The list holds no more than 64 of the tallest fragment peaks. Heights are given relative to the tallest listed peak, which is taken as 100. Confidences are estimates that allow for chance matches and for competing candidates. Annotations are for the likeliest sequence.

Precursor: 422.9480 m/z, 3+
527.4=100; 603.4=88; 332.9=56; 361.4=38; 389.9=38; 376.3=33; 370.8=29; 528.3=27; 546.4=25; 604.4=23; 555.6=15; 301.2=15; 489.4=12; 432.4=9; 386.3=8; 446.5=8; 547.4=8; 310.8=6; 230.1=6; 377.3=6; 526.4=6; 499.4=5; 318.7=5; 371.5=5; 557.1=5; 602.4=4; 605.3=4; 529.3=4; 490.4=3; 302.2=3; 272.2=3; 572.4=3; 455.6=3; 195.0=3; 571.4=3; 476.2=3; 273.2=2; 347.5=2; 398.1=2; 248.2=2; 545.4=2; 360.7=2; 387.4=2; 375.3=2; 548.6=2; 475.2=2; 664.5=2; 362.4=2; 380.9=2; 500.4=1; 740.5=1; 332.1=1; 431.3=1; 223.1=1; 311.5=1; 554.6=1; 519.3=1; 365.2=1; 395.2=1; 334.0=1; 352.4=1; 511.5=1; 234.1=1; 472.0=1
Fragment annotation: 301.2 is b1; 332.9 is b4++; 361.4 is b5++; 370.8 is y5++; 376.3 is y1; 377.3 is y1 iso1; 386.3 is a2; 389.9 is b6++; 446.5 is b7++; 489.4 is y2; 490.4 is y2 iso1; 499.4 is a3; 527.4 is b3; 546.4 is y3; 547.4 is y3 iso1; 603.4 is y4; 604.4 is y4 iso1
Ranking:
1) [TMT6plex]-ALIHGGLK[TMT6plex] (0.99)
Formula: C53[13C]8H105N13[15N]2O13
Monoisotopic mass: 1265.8225 Da
Mass error: -0.3 ppm
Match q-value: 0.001
Precursor neutral mass: 1265.822 Da
Residues the ladder does not order: none

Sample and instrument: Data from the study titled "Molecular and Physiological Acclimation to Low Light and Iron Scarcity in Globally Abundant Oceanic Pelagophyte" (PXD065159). Organism of origin: Pelagomonas calceolata. Sample conditions: strain: CCMP1756; material: cells; medium: Aquil synthetic seawater; mixed conditions: iron replete, deplete and resupply at high and low light, day and night, plus pooled reference; fraction: 10. Protease: trypsin. Peptides were fragmented with CID and the spectra were recorded on LTQ Orbitrap Velos. MS2 resolution: low (0.5 m/z tolerance).